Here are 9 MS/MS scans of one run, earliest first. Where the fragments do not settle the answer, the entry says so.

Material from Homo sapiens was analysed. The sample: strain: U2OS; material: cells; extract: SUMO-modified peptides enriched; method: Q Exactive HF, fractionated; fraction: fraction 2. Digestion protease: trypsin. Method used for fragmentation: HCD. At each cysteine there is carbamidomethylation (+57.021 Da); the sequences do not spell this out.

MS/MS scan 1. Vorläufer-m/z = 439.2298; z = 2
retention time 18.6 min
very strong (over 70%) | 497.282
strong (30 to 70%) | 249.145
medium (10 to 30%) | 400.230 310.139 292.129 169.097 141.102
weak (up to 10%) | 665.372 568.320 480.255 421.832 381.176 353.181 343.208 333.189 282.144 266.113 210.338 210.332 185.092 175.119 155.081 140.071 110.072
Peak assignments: 175.119 y1 +R | 343.208 y3 +PA | 400.230 y4 +G | 497.282 y5 +P | 249.145 y5++ | 568.320 y6 +A | 665.372 y7 +P | 333.189 y7++ | 310.139 b3 +[Gln->pyro-Glu]-QTP | 381.176 b4 +A | 480.255 y5-NH3 | 292.129 b3-H2O | 185.092 a2 | 282.144 a3 | 353.181 a4 | 141.102 int. PA-CO | 155.081 int. PG | 169.097 int. PA
Shortlist:
#1 [Gln->pyro-Glu]-QTPAPGPAR (prob. 0.99)
Molecular formula: C38H60N12O12 | Share of listed intensity explained: 94%

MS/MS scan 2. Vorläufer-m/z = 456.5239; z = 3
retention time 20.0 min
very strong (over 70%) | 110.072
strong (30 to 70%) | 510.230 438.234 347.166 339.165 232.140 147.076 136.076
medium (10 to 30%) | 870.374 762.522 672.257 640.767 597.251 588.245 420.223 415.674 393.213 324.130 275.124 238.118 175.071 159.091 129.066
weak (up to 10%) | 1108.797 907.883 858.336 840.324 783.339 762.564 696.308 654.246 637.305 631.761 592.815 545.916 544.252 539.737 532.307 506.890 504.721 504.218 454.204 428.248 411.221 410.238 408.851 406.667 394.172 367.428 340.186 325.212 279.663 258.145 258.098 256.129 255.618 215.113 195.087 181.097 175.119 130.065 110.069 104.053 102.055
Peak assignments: 175.119 y1 +R | 232.140 y2 +G | 347.166 y3 +N[Deamidated] | 510.230 y4 +Y | 255.618 y4++ | 696.308 y5 +W | 783.339 y6 +S | 870.374 y7 +S | 504.218 y8++ +H | 539.737 y9++ +A | 597.251 y10++ +D | 640.767 y11++ +S | 175.071 b2 +SS | 672.257 b7 | 858.336 b8 +W | 215.113 y2-NH3 | 588.245 y10-H2O++ | 631.761 y11-H2O++ | 654.246 b7-H2O | 840.324 b8-H2O | 147.076 a2 | 324.130 int. DAH | 110.072 immonium H | 136.076 immonium Y | 159.091 immonium W | 504.721 y8++ isotope
Shortlist:
#1 SSDAHSSWYN[Deamidated]GR (prob. 0.99)
Molecular formula: C57H78N18O22 | Share of listed intensity explained: 61%

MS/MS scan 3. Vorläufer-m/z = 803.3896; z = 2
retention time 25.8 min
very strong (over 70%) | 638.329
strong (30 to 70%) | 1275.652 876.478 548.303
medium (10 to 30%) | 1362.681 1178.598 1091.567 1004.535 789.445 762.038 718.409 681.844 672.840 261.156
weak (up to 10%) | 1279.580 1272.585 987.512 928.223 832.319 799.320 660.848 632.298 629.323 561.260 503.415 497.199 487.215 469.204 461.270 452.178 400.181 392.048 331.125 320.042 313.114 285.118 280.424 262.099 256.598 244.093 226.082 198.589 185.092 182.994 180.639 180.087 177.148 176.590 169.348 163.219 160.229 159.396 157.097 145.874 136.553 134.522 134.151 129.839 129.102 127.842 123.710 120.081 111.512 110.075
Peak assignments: 261.156 y2 +NK | 461.270 y4 +SI | 548.303 y5 +S | 718.409 y7 +GL | 789.445 y8 +A | 876.478 y9 +S | 1004.535 y10 +Q | 1091.567 y11 +S | 1178.598 y12 +S | 1275.652 y13 +P | 638.329 y13++ | 1362.681 y14 +S | 681.844 y14++ | 244.093 b2 +EN | 331.125 b3 +S | 129.102 y1-H2O | 987.512 y10-NH3 | 629.323 y13-H2O++ | 672.840 y14-H2O++ | 226.082 b2-H2O | 313.114 b3-H2O | 497.199 b5-H2O | 799.320 b8-H2O | 157.097 int. SP-CO | 185.092 int. SP | 400.181 int. PSSQ | 487.215 int. PSSQS
Shortlist:
#1 ENSPSSQSAGLSSINK (prob. 0.99)
Molecular formula: C64H108N20O28 | Share of listed intensity explained: 78%

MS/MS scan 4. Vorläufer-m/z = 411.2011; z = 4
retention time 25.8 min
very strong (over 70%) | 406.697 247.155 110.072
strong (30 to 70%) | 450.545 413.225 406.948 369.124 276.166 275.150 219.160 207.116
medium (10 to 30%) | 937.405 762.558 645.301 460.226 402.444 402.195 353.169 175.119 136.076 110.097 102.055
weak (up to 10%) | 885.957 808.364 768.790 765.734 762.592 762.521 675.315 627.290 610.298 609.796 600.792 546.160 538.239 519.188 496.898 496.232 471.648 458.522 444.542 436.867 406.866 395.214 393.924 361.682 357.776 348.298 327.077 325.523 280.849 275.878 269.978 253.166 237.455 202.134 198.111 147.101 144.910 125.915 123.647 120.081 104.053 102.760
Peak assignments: 175.119 y1 +R | 276.166 y2 +T | 413.225 y3 +H | 207.116 y3++ | 353.169 y5++ +YE | 609.796 y9++ | 406.866 y9+++ | 675.315 y10++ +M | 450.545 y10+++ | 496.232 y11+++ +H | 395.214 y3-H2O | 198.111 y3-H2O++ | 600.792 y9-H2O++ | 275.150 b2-H2O | 460.226 b7-H2O++ | 406.697 precursor-H2O++++ | 102.055 immonium E | 104.053 immonium M | 110.072 immonium H | 136.076 immonium Y | 406.948 precursor-H2O++++ isotope
Shortlist:
#1 [Acetyl]-LHMLREDYEHTR (prob. 0.99)
Molecular formula: C70H108N22O22S | Share of listed intensity explained: 56%

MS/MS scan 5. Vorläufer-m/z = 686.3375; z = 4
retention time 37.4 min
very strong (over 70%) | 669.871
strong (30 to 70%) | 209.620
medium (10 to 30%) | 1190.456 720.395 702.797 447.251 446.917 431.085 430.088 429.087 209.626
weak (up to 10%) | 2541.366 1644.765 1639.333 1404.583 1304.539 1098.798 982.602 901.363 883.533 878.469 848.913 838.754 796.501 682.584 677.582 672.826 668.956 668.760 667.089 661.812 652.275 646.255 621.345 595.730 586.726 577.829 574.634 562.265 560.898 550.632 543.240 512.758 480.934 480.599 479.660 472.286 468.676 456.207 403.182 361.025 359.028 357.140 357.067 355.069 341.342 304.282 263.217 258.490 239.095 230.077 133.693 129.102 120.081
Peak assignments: 472.286 y4 | 796.501 y7 +PVK | 883.533 y8 +S | 982.602 y9 +V | 577.829 y11++ +GD | 621.345 y12++ +S | 669.871 y13++ +P | 446.917 y13+++ | 720.395 y14++ +T | 480.599 y14+++ | 230.077 b2 +DN | 901.363 b7 | 1190.456 b10 +SSD | 595.730 b10++ | 652.275 b11++ +L | 1404.583 b12 +T | 702.797 b12++ | 586.726 b10-H2O++ | 357.140 int. PSGD | 403.182 int. SSDL | 456.207 int. PSGDV | 543.240 int. PSGDVS | 447.251 y13+++ isotope | 480.934 y14+++ isotope
Shortlist:
#1 DNEEREQSSDLTPSGDVSPVKPLSR (prob. 0.90)
Molecular formula: C112H184N34O46 | Share of listed intensity explained: 54%

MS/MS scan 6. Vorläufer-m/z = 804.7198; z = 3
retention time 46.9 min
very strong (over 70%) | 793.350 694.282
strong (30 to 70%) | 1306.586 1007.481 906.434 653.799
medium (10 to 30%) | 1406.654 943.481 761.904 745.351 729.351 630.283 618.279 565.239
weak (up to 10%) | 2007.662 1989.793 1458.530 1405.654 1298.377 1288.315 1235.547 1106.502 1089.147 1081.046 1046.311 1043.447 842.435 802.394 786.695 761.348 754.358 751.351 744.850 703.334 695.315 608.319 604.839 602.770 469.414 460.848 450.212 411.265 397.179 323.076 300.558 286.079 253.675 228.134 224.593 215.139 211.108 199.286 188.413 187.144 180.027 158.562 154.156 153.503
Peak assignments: 450.212 y3 +M[Oxidation]QR | 565.239 y4 +D | 694.282 y5 +E | 793.350 y6 +V | 397.179 y6++ | 906.434 y7 +L | 1007.481 y8 +T | 228.134 b2 +VQ | 1106.502 b10 | 1235.547 b11 +E | 618.279 b11++ | 1306.586 b12 +A | 653.799 b12++ | 1405.654 b13 +V | 703.334 b13++ | 630.283 y5-CH4SO | 729.351 y6-CH4SO | 842.435 y7-CH4SO | 943.481 y8-CH4SO | 211.108 b2-NH3 | 744.850 b14-H2O++ | 187.144 int. TL-CO | 215.139 int. TL
Shortlist:
#1 VQELHPESGEEAVTLVEDM[Oxidation]QR (prob. 0.99)
Molecular formula: C100H162N28O39S | Share of listed intensity explained: 71%

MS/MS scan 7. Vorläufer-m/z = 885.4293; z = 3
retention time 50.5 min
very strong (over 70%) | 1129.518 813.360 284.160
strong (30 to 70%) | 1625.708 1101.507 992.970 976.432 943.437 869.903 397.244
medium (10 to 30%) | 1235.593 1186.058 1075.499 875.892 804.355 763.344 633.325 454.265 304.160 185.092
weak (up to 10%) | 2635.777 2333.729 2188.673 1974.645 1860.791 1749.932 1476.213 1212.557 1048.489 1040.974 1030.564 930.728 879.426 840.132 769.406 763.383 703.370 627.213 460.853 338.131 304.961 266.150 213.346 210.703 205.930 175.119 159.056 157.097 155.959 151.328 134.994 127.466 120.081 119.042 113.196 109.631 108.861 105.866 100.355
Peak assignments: 175.119 y1 +R | 304.160 y2 +E | 976.432 y10 | 1075.499 y11 +V | 1212.557 y12 +H | 1625.708 y16 | 813.360 y16++ | 869.903 y17++ +L | 943.437 y18++ +F | 992.970 y19++ +V | 1129.518 y22++ +GSE | 1186.058 y23++ +I | 1235.593 y24++ +V | 185.092 b2 +SP | 284.160 b3 +V | 397.244 b4 +I | 454.265 b5 +G | 769.406 b8 +SEV | 804.355 y16-H2O++ | 1048.489 y20-H2O++ | 266.150 b3-H2O | 157.097 a2 | 879.426 precursor-H2O+++ | 120.081 immonium F
Shortlist:
#1 SPVIGSEVFLPN[Deamidated]SNHVASGAGEAEER (prob. 0.50)
#2 SPVIGSEVFLPNSN[Deamidated]HVASGAGEAEER (prob. 0.50)
These differ only in where the modification sits.

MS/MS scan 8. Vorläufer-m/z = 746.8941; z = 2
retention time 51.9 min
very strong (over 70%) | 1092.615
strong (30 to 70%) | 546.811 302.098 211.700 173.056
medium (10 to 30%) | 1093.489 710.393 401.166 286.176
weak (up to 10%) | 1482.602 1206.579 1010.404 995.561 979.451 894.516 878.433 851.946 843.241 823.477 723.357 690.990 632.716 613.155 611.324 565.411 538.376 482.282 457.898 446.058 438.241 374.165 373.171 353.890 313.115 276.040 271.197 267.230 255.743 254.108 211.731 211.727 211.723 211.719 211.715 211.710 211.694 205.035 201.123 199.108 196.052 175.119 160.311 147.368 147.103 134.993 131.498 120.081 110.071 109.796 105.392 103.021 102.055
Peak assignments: 175.119 y1 +R | 482.282 y4 +AHV | 611.324 y5 +E | 710.393 y6 +V | 823.477 y7 +L | 894.516 y8 +A | 995.561 y9 +T | 1092.615 y10 +P | 546.811 y10++ | 173.056 b1 +[Carbamyl]-E | 302.098 b2 +E | 401.166 b3 +V | 373.171 a3 | 199.108 int. PT | 286.176 int. TAL | 102.055 immonium E | 110.071 immonium H
Shortlist:
#1 [Carbamyl]-EEVPTALVEAHVR (prob. 0.99)
Molecular formula: C64H105N19O22 | Share of listed intensity explained: 63%

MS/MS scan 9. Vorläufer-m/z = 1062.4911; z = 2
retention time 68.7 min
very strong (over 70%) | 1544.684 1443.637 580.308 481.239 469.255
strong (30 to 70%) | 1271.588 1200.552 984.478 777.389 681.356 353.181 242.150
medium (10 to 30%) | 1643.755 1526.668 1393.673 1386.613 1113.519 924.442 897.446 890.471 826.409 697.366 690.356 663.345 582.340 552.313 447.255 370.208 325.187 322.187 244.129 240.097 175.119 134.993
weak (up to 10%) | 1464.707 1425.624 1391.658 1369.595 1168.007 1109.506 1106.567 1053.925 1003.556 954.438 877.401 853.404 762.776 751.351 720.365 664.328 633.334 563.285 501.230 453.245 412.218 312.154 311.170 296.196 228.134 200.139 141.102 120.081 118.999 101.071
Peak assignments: 175.119 y1 +R | 322.187 y2 +F | 469.255 y3 +F | 582.340 y4 +I | 697.366 y5 +D | 826.409 y6 +E | 897.446 y7 +A | 984.478 y8 +S | 1113.519 y9 +E | 1200.552 y10 +S | 1271.588 y11 +A | 1386.613 y12 +D | 1443.637 y13 +G | 1544.684 y14 +T | 1643.755 y15 +V | 240.097 b2 +[Gln->pyro-Glu]-QQ | 353.181 b3 +L | 481.239 b4 +Q | 580.308 b5 +V | 681.356 b6 +T | 853.404 b8 +GD | 924.442 b9 +A | 1369.595 y12-NH3 | 1425.624 y13-H2O | 1526.668 y14-H2O | 877.401 y16-H2O++ | 563.285 b5-NH3 | 663.345 b6-H2O | 664.328 b6-NH3 | 720.365 b7-H2O | 325.187 a3 | 453.245 a4 | 552.313 a5 | 200.139 int. QV-CO | 228.134 int. QV | 242.150 int. QL | 370.208 int. QLQ | 101.071 immonium Q | 120.081 immonium F
Shortlist:
#1 [Gln->pyro-Glu]-QQLQVTGDASESAEDIFFR (prob. 0.90)
Molecular formula: C92H138N24O34 | Share of listed intensity explained: 85%